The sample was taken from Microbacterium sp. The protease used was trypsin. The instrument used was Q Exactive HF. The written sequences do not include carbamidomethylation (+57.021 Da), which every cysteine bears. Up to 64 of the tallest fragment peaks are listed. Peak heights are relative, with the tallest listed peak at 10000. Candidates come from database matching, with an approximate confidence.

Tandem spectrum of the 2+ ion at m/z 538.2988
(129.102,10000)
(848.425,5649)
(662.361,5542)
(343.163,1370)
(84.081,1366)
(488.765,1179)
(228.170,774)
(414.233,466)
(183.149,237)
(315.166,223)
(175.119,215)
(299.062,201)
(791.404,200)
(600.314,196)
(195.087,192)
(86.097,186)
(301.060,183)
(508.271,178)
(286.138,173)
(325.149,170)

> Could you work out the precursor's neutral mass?
Take the m/z, subtract 1.00728, multiply what remains by 2, and you get 1074.583 Da.

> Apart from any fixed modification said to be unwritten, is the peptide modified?
No, none.

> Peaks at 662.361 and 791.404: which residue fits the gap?
Taking the difference yields 129.043, in agreement with glutamate (E), residue mass 129.043.

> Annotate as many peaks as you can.
84.081 (immonium K-NH3); 175.119 (y1); 228.170 (b2); 315.166 (internal-KGE); 414.233 (b4); 488.765 (y9²⁺); 662.361 (y6); 791.404 (y7); 848.425 (y8)

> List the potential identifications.
VKGEPFAATR (0.99)

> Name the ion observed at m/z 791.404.
mz=791.404; ion=y7; description=the last 7 residues (EPFAATR), charge 1+

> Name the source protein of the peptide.
Probable malate:quinone oxidoreductase (mqo, A0A4Y4B1B1, Microbacterium maritypicum), residues 163 to 172.